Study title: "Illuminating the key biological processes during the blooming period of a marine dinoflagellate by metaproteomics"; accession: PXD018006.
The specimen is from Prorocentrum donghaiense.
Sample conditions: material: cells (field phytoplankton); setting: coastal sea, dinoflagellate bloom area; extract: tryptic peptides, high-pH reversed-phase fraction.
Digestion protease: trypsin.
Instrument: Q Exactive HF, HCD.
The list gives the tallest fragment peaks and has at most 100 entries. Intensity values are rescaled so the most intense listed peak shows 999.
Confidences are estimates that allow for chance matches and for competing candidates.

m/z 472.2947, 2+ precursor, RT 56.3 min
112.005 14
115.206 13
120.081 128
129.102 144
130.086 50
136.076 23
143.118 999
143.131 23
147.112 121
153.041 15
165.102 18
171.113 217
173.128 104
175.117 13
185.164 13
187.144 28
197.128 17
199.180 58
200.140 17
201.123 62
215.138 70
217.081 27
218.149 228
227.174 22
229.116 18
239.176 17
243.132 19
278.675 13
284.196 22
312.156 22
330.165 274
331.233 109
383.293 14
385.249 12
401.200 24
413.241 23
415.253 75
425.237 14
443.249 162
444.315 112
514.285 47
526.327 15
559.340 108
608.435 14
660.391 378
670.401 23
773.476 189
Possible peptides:
* GLITDLIAK (99%)
Modified residues: none
Calculated mass: 942.5750 Da
Share of listed intensity explained: 84%
Bonds covered: 7 of 8
Neutral mass: 942.575 Da
Peak labels:
* 129.102 = y1-H2O
* 130.086 = y1-NH3
* 143.118 = a2
* 147.112 = y1
* 171.113 = b2
* 187.144 = internal IT-CO
* 197.128 = internal IT-H2O
* 199.180 = internal LI-CO
* 200.140 = y2-H2O
* 201.123 = y2-NH3
* 215.138 = internal IT
* 217.081 = internal TD
* 218.149 = y2
* 227.174 = internal LI
* 229.116 = internal DL
* 284.196 = b3
* 312.156 = internal ITD-H2O
* 330.165 = internal ITD
* 331.233 = y3
* 413.241 = internal DLIA
* 443.249 = internal LITD
* 444.315 = y4
* 559.340 = y5
* 660.391 = y6
* 773.476 = y7